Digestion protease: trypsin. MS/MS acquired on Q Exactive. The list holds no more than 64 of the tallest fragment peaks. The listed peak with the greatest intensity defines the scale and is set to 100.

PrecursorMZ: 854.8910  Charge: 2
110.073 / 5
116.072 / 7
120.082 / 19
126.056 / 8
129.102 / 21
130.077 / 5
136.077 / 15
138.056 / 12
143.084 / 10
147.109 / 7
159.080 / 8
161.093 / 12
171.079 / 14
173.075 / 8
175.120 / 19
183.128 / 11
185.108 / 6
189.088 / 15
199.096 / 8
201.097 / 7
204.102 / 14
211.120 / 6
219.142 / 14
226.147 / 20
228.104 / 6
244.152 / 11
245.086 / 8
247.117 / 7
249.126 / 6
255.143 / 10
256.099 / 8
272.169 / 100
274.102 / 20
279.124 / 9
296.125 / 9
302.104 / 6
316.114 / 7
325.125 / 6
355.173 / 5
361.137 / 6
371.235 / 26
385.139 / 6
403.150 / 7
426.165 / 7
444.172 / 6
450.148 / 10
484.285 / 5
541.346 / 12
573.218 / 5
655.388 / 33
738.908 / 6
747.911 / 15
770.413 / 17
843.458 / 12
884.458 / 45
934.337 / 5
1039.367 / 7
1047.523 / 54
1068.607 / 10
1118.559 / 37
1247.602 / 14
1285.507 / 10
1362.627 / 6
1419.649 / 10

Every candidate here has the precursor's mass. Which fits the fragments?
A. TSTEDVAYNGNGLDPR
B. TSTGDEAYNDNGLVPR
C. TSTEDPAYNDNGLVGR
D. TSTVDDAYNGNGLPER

The answer is B, TSTGDEAYNDNGLVPR.

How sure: near certain
Peak identities: 175.120 [y1], 272.169 [y2], 541.346 [y5], 655.388 [y6], 770.413 [y7], 884.458 [y8], 1047.523 [y9], 1118.559 [y10], 1247.602 [y11], 1362.627 [y12], 1419.649 [y13], 189.088 [b2], 255.143 [y2-NH3], 171.079 [b2-H2O], 444.172 [b5-H2O], 573.218 [b6-H2O], 161.093 [a2], 274.102 [internal TGD], 316.114 [internal DEA], 361.137 [internal STGD], 136.077 [imm(Y)]